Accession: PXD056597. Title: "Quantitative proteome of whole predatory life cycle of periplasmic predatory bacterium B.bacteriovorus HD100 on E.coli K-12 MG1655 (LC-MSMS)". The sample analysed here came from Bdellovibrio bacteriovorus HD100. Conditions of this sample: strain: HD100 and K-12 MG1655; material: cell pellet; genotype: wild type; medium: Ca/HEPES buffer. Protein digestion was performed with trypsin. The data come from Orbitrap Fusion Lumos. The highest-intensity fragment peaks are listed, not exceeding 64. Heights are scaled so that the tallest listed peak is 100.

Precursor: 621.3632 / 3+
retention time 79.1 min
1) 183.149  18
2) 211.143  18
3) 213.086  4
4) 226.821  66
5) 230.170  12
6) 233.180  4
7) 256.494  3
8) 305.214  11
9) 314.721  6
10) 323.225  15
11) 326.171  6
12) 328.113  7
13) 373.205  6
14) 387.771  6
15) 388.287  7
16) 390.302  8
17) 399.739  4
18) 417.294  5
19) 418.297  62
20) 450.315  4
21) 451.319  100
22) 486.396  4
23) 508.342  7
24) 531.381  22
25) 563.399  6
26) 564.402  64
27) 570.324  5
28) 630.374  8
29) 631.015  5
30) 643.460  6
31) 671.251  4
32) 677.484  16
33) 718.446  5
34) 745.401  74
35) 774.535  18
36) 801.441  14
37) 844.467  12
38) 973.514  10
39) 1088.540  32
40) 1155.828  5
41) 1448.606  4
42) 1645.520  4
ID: (tmtpro)-LPDDVEDPLIK(tmtpro) (0.99)
Calculated monoisotopic mass: 1861.0694 Da; Precursor mass error: -0.9 ppm; Matched intensity: 69%; Cleavages seen: 9 of 10; Protein match: Efflux transporter (nolG, Q6MIU0)
Fragment ions: 451.319 y1 +K(tmtpro); 564.402 y2 +I; 677.484 y3 +L; 774.535 y4 +P; 387.771 y4^2+; 418.297 b1 +(tmtpro)-L; 630.374 b3 +PD; 745.401 b4 +D; 844.467 b5 +V; 973.514 b6 +E; 1088.540 b7 +D; 390.302 a1; 183.149 internal PL-CO; 211.143 internal PL; 213.086 internal PD; 326.171 internal DPL; 328.113 internal PDD; 671.251 internal PDDVED; 305.214 cleaved tag